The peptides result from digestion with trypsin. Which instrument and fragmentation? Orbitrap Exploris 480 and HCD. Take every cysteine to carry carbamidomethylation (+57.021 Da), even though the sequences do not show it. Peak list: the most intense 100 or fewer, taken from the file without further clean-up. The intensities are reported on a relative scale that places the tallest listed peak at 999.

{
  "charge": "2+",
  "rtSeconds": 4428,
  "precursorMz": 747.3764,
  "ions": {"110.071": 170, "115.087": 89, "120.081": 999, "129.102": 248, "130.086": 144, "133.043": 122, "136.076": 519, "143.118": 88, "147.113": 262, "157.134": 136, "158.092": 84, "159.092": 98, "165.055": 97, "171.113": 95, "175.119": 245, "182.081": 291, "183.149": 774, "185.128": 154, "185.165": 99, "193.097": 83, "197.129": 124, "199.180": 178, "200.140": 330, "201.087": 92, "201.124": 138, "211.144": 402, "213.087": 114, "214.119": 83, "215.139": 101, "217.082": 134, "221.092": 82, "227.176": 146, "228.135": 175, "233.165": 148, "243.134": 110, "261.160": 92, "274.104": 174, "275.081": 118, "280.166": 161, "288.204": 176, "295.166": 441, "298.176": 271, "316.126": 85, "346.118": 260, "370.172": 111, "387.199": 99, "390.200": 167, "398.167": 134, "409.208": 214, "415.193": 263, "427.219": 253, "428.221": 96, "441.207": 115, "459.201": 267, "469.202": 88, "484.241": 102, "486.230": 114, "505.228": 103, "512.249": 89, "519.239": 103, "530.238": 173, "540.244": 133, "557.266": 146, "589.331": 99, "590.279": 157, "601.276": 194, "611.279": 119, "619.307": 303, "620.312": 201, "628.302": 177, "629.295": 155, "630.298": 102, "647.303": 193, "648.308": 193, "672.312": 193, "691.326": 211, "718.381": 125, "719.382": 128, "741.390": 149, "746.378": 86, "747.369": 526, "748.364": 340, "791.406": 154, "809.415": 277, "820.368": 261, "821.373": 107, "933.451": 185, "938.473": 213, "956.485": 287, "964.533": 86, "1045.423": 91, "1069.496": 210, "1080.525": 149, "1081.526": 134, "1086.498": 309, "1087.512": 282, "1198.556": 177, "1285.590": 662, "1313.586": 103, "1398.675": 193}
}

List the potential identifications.
GGSNVAAAICNALLY (99%)

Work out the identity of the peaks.
747.369  p^2
136.076  immonium Y
295.166  y2
1086.498  b12
182.081  y1
415.193  b5
628.302  b8
741.390  b9
557.266  b7
398.167  b5-NH3
540.244  b7-NH3
133.043  immonium C(cam)
611.279  b8-NH3
486.230  b6
387.199  a5
469.202  b6-NH3
316.126  b4